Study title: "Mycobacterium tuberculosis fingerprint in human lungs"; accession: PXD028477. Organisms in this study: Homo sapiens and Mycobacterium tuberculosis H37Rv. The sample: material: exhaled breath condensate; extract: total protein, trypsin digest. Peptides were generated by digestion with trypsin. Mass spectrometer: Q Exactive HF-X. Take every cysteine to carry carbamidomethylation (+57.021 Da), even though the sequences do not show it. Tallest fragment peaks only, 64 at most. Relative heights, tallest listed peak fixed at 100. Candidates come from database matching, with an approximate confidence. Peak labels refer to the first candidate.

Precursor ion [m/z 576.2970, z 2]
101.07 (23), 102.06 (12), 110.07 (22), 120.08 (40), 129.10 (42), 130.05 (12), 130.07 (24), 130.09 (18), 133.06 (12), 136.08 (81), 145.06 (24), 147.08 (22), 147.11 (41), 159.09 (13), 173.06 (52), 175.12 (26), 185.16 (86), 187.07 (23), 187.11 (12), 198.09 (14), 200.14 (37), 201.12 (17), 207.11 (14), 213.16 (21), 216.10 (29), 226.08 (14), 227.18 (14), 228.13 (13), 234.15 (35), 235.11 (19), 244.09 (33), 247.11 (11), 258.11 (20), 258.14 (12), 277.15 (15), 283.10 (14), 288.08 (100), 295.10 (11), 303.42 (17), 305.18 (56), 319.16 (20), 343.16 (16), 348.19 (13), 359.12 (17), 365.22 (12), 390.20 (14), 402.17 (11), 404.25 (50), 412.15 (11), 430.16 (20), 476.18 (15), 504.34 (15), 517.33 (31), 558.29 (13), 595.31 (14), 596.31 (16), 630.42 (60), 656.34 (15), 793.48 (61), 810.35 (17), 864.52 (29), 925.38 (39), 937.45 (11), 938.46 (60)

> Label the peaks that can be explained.
147.11  y1
234.15  y2
305.18  y3
404.25  y4
517.33  y5
630.42  y6
793.48  y7
864.52  y8
173.06  b2
288.08  b3
359.12  b4
129.10  y1-18
130.09  y1-17
145.06  a2
244.09  internal GDA
258.14  internal VAS
348.19  internal AYL
136.08  Imm-Y

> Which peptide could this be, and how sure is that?
DGDAYLIVASK (90%)

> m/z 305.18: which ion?
m/z: 305.18 | Ion: y3 | Description: the last 3 residues (ASK), charge 1+

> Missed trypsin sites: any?
None.

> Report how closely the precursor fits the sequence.
Taking 576.3008 as the calculated m/z, the error equals -6.6 ppm.